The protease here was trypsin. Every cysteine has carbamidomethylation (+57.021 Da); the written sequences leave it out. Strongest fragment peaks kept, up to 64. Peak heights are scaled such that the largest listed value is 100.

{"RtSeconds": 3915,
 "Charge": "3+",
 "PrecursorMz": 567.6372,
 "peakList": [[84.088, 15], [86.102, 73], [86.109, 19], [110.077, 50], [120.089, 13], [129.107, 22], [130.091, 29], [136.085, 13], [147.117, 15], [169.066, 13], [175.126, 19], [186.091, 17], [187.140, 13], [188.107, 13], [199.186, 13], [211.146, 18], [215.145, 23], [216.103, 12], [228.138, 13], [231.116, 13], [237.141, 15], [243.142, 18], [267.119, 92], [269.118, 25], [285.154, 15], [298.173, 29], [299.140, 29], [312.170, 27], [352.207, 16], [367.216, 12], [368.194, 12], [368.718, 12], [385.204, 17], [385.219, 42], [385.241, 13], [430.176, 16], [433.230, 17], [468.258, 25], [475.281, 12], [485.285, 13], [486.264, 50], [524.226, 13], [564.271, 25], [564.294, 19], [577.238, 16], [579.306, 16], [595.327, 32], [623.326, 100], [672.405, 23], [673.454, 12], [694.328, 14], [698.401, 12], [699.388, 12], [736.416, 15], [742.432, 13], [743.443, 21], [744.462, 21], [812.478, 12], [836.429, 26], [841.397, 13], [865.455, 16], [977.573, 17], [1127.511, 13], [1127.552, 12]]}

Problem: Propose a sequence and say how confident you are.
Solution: RLDTHLEFDVNTLK
ID confidence: 0.99

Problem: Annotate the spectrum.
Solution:
623.326	b5
486.264	b4
385.219	b3
595.327	a5
130.091	y1-NH3
312.170	b5++
836.429	y7
468.258	b4-H2O
564.271	b9++
433.230	b7++
865.455	b7
147.117	y1
736.416	b6
367.216	b3-H2O
368.194	b3-NH3
1127.552	b9
475.281	y4
368.718	b6++

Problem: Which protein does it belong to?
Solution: Arginine--tRNA ligase (argS, P56128, Helicobacter pylori), residues 399 to 412.

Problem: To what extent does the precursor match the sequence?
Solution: theoretical_mz=567.6371; error=+0.3 ppm.